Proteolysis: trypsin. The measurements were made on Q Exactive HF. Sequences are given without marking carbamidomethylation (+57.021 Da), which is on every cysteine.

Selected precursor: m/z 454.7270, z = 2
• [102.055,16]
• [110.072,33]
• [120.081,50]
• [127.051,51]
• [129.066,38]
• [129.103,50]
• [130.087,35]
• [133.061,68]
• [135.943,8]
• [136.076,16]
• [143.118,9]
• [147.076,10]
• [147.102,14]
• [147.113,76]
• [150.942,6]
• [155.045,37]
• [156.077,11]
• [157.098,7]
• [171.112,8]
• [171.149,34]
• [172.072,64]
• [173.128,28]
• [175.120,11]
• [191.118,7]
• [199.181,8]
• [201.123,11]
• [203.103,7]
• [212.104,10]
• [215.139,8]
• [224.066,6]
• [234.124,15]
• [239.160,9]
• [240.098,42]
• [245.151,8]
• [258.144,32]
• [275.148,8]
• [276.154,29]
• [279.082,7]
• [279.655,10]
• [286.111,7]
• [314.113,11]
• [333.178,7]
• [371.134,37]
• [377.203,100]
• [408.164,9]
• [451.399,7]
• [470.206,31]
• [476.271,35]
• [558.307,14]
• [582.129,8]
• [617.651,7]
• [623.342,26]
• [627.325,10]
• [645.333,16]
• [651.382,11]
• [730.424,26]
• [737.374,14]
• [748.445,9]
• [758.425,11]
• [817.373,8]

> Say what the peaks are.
[(102.06, "immonium E"), (120.08, "immonium F"), (129.10, "y1-H2O+"), (130.09, "y1-NH3+"), (147.11, "y1+"), (155.05, "b2-NH3+"), (172.07, "b2+"), (258.14, "y2-H2O+"), (276.15, "y2+"), (286.11, "b3+"), (377.20, "y3+"), (476.27, "y4+"), (623.34, "y5+"), (737.37, "y6+")]

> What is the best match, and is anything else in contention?
GNNFVTEK
Probability correct: 0.99

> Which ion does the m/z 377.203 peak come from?
Identity of m/z 377.203: y3+ - the last 3 residues (TEK), charge 1+.

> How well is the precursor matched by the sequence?
The error is -0.5 ppm, given a calculated m/z of 454.7272.

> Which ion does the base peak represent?
The peak at m/z 377.203 is the ion y3+, which here means the last 3 residues (TEK), charge 1+.

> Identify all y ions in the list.
y1, y2, y3, y4, y5 and y6.